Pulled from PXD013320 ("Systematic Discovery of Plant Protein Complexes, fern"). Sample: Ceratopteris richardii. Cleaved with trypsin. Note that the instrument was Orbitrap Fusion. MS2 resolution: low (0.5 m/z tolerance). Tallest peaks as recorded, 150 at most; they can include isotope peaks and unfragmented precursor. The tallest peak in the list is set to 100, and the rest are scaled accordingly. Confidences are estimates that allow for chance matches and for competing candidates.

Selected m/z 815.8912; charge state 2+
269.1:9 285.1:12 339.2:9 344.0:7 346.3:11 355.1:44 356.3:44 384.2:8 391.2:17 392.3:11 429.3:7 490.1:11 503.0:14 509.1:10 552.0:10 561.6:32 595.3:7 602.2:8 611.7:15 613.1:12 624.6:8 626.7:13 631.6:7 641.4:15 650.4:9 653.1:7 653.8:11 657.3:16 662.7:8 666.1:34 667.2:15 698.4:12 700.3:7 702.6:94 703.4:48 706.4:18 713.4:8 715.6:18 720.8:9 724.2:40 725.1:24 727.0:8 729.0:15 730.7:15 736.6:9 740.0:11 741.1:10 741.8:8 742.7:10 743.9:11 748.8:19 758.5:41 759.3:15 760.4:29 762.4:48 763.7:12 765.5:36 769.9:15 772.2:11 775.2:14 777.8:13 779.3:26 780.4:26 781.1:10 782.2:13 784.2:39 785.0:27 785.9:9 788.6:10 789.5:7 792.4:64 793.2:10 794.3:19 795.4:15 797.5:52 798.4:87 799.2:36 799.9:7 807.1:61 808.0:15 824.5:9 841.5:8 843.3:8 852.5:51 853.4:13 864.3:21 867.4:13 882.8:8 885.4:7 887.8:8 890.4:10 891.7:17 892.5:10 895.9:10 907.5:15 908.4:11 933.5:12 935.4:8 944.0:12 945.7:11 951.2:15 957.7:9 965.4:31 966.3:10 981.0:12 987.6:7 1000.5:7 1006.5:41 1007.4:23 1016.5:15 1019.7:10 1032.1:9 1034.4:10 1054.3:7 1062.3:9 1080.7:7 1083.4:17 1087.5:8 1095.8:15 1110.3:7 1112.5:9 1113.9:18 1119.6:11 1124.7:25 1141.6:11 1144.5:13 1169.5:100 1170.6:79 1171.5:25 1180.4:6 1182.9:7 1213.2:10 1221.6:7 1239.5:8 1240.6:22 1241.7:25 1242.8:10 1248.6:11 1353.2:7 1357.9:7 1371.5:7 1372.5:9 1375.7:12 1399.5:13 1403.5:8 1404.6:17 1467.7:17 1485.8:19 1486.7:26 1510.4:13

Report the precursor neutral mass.
Mass (neutral) 1629.768 Da, computed as (m/z − 1.00728) × 2.

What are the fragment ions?
y_6	724.2
y_7	852.5
y_8	965.4
y_9	1112.5
y_10	1169.5
y_11	1240.6
y_12	1403.5
y_12++	702.6
b_3	391.2
b_6	666.1
b_7	779.3
b_8	907.5
b_12	1371.5
y_4-NH3	429.3
b_8-NH3	890.4
b_13-NH3	1467.7
parent-H2O++	807.1
b_6 M+1	667.2
y_6 M+1	725.1
y_7 M+1	853.4
y_8 M+1	966.3
y_10 M+1	1170.6

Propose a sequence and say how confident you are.
INYAGM(+15.99)LQYDGELK
Estimated probability: 0.99